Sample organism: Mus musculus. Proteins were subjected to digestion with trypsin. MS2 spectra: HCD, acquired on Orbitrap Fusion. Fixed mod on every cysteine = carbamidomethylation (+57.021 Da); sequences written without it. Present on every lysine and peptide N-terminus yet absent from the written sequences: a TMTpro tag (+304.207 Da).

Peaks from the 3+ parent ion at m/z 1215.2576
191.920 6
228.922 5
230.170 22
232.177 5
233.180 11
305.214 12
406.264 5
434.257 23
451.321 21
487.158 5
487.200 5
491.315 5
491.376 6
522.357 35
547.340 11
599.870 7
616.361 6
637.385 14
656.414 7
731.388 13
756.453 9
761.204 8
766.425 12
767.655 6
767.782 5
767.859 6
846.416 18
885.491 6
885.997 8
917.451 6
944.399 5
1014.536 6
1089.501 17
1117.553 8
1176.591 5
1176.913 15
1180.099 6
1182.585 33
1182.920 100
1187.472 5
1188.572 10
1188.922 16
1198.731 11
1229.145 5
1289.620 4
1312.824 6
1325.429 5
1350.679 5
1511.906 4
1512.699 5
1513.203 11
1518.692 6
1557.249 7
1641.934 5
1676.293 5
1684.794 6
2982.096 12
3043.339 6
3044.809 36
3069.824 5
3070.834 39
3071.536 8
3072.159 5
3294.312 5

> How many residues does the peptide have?
The peptide is 24 residues long.

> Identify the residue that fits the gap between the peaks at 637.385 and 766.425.
That is a gap of 129.040, so it matches glutamate (E) (residue mass 129.043).

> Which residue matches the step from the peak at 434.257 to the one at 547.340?
The gap is 113.083, which matches leucine or isoleucine (L/I), residue mass 113.084.

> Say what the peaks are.
451.321 y1, 522.357 y2, 637.385 y3, 766.425 y4, 1198.731 y5, 599.870 y5++, 656.414 y6++, 1511.906 y8, 756.453 y8++, 885.491 y10++, 1014.536 y12++, 1229.145 y16++, 1350.679 y19++, 434.257 b1, 547.340 b2, 944.399 b5, 1187.472 b8, 616.361 b3-H3PO4, 731.388 b4-H3PO4, 846.416 b5-H3PO4, 917.451 b6-H3PO4, 1089.501 b8-H3PO4, 1188.572 b9-H3PO4, 1289.620 b10-H3PO4, 1518.692 b12-H3PO4, 1512.699 b22-H3PO4++, 406.264 a1, 1182.585 precursor-H3PO4+++, 305.214 intact tag, 885.997 y10++ 13C, 1182.920 precursor-H3PO4+++ 13C, 1513.203 b22-H3PO4++ 13C

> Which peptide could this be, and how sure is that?
ELS(ph)DDAGDVTNDEEEEAEIKEDAK (good)

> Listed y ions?
y1, y2, y3, y4, y5, y6, y8, y10, y12, y16 and y19.

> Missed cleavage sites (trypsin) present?
Yes, 1: after K20.

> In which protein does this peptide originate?
Zinc finger protein 532 (Znf532, Q6NXK2), residues 849 to 872 (not unique: other genes encoding it, 1).

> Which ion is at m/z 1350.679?
Ion y19++ is the peak at m/z 1350.679: the last 19 residues (AGDVTNDEEEEAEIKEDAK), charge 2+.